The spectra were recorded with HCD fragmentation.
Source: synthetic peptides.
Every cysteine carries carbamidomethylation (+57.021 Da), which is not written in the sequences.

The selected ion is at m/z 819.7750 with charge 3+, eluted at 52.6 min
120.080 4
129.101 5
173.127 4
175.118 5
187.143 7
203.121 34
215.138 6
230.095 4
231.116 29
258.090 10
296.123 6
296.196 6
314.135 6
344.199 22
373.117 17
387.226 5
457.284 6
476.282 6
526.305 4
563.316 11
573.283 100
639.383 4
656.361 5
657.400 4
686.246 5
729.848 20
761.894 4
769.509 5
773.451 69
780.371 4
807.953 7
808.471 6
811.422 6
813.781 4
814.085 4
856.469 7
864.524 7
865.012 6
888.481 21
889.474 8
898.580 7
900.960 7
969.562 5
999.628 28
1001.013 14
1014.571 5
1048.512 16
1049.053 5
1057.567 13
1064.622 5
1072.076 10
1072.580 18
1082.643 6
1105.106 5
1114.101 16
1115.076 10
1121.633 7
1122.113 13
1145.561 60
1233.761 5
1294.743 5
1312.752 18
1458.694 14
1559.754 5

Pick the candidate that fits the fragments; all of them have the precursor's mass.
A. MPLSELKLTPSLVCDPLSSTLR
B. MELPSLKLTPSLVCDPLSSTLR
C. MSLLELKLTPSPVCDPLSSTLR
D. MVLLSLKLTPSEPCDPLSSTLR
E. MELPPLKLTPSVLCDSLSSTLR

Option D, MVLLSLKLTPSEPCDPLSSTLR. Totals of matched b and y ions: 7 for A, 7 for B, 7 for C, 23 for D and 3 for E.

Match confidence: 99%
Fragment annotation:
573.283 y10++
773.451 y7
1145.561 y10
203.121 a2
231.116 b2
999.628 b9
344.199 b3
888.481 y8
729.848 y13++
1312.752 b12
373.117 internal-PCD
1114.101 y20++
1048.512 y9
1001.013 y18++
1458.694 y13
1057.567 y19++
563.316 y5
258.090 internal-PC
898.580 b8
900.960 y16++
187.143 internal-LT-CO
476.282 y4
215.138 internal-LT
296.123 internal-PSE-H2O
457.284 b4
314.135 internal-PSE
175.118 y1
1049.053 y19-NH3++
1294.743 b12-H2O
1105.106 y20-H2O++
387.226 y7++
686.246 internal-PSEPCD
526.305 b5-H2O
657.400 b6
230.095 internal-PC-CO
780.371 y14++
639.383 b6-H2O